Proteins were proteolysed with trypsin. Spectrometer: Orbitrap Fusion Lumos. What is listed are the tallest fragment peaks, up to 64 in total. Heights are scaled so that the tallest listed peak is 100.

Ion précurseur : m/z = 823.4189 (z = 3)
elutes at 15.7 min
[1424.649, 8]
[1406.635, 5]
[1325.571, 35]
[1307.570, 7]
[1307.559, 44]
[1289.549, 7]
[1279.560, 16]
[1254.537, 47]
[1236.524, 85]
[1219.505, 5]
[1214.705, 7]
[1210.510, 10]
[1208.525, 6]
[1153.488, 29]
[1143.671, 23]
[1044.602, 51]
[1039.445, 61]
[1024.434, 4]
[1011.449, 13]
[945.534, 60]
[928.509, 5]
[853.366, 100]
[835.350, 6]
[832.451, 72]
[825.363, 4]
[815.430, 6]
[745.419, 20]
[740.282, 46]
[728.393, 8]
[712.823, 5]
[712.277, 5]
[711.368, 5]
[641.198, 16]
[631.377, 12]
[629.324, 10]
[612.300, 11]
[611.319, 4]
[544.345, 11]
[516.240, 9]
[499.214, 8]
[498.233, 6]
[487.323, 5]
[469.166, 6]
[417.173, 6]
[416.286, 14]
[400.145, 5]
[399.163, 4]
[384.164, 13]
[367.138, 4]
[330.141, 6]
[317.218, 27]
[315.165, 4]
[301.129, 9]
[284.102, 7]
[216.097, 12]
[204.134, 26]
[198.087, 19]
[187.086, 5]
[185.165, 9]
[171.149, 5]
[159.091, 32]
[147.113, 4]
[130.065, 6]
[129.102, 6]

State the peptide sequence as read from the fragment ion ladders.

The precursor m/z of 823.4189 at charge 3+ translates to a neutral mass of 2467.235 Da.

Take water plus a proton (19.018) as the start and read the y series from the C-terminus:
y1 147.113: +128.095 = K
y2 204.134: +57.021 = G
y3 317.218: +113.084 = L/I
y4 416.286: +99.068 = V
y5 487.323: +71.037 = A
y6 544.345: +57.022 = G
y7 631.377: +87.032 = S
y8 745.419: +114.042 = N
y9 832.451: +87.032 = S
y10 945.534: +113.083 = L/I
y11 1044.602: +99.068 = V
y12 1143.671: +99.069 = V
y13 1214.705: +71.034 = A
MH+ minus the last y ion: 1253.54 = residues not identified by this step

The b series is read from the N-terminus and starts from a proton (1.007):
b ion 469.166: +468.159 = residues not identified by this step
b ion 740.282: +271.116 = a gap that could be D + R
b ion 853.366: +113.084 = L/I
b ion 1039.445: +186.079 = W
b ion 1153.488: +114.043 = N
b ion 1254.537: +101.049 = T
b ion 1325.571: +71.034 = A
b ion 1424.649: +99.078 = V

Partial sequence: {468.159}{271.116}LWNTAVVLSNSGAVLGK. Each L may be isoleucine.

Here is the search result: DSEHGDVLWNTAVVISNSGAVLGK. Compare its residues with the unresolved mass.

468.159: DSEH, 468.160 by calculation
271.116: GDV, 271.117 by calculation
Total: 2467.234 Da calculated, 2467.235 Da from the precursor.

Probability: 0.99
Ions assigned: {"147.113": "y1", "204.134": "y2", "317.218": "y3", "416.286": "y4", "487.323": "y5", "544.345": "y6", "631.377": "y7", "745.419": "y8", "832.451": "y9", "945.534": "y10", "1044.602": "y11", "1143.671": "y12", "1214.705": "y13", "469.166": "b4", "740.282": "b7", "853.366": "b8", "1039.445": "b9", "1153.488": "b10", "1254.537": "b11", "1325.571": "b12", "1424.649": "b13", "712.823": "b13²⁺", "129.102": "y1-H2O", "728.393": "y8-NH3", "815.430": "y9-NH3", "928.509": "y10-NH3", "835.350": "b8-H2O", "1236.524": "b11-H2O", "1307.570": "b12-H2O", "1406.635": "b13-H2O", "1011.449": "a9", "198.087": "internal-NT-H2O", "216.097": "internal-NT", "301.129": "internal-WN", "315.165": "internal-ISN", "330.141": "internal-NSGA", "159.091": "imm. W"}